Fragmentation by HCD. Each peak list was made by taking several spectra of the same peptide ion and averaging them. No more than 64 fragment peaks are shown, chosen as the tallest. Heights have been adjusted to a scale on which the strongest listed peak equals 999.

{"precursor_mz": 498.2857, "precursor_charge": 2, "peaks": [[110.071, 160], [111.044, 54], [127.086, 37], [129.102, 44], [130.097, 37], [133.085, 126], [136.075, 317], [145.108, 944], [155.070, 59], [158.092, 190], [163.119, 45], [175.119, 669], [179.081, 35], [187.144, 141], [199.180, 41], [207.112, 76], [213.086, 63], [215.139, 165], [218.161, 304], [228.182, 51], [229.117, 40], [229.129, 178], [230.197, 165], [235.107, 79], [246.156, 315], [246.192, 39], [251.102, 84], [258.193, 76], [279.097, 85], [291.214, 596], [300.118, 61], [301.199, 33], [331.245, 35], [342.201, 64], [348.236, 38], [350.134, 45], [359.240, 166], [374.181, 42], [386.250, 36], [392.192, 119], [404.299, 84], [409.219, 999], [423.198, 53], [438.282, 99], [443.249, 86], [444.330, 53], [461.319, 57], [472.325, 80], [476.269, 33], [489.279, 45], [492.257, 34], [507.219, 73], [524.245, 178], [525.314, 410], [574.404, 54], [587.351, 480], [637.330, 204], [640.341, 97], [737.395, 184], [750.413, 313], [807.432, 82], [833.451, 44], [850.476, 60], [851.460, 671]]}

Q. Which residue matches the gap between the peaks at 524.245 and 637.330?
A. Observed difference: 113.085. Matching residue: leucine or isoleucine (L/I). Residue mass: 113.084.

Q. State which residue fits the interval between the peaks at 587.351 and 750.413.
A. The difference is 163.062, which corresponds to tyrosine (Y), residue mass 163.063.

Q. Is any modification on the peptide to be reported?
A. Yes. Modification entry: an iTRAQ 4-plex tag on the N-terminus.

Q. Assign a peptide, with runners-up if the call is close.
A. (itraq4)-TLIDYAR
Reliability: 99%

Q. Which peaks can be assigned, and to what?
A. 136.075 [imm Y]; 145.108 [cleaved tag]; 158.092 [y1-NH3]; 175.119 [y1]; 207.112 [internal YA-CO]; 218.161 [a1]; 229.117 [internal ID]; 229.129 [y2-NH3]; 235.107 [internal YA]; 246.156 [b1]; 251.102 [internal DY-CO]; 279.097 [internal DY]; 331.245 [a2]; 342.201 [internal LID]; 350.134 [internal DYA]; 359.240 [b2]; 392.192 [y3-NH3]; 409.219 [y3]; 444.330 [a3]; 472.325 [b3]; 489.279 [p-H2O^2]; 507.219 [y4-NH3]; 524.245 [y4]; 587.351 [b4]; 637.330 [y5]; 750.413 [b5]